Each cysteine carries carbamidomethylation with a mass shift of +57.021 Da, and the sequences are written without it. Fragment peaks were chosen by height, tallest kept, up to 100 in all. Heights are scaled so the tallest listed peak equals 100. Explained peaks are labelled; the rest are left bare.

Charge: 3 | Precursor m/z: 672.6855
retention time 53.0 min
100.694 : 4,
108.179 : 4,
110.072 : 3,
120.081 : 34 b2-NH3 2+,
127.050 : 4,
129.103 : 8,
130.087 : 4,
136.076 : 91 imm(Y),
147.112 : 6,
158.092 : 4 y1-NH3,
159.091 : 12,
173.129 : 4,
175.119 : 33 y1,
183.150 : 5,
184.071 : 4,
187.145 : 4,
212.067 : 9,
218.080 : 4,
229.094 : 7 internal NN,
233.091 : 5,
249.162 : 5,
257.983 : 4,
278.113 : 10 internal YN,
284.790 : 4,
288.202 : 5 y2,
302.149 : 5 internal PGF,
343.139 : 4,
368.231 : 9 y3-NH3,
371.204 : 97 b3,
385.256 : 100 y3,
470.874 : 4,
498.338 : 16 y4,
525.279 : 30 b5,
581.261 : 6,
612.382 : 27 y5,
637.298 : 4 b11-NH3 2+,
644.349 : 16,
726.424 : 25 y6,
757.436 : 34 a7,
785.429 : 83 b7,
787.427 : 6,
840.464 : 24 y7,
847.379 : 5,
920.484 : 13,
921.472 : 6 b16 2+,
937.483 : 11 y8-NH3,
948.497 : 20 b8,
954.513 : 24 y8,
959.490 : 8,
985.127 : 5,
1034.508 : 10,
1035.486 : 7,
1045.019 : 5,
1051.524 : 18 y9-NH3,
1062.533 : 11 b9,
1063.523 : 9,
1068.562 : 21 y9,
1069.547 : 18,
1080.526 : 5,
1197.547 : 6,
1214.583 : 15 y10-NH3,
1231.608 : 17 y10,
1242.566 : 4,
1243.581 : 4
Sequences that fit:
1. RVDPGFIYNNNNNLPLR, 99%
Theoretical neutral mass: 2015.0337 Da; Error: +0.5 ppm; Bond coverage: 12 of 16; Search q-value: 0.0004; Residues whose order the peaks leave open: R1-D3, P4-G5, F6-I7

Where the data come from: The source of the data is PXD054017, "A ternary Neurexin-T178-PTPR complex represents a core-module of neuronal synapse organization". The study's record names Mus musculus and Rattus norvegicus. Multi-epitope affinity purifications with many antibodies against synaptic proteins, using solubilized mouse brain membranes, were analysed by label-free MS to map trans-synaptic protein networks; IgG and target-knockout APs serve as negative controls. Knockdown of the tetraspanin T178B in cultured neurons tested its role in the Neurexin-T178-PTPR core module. Protease used: trypsin.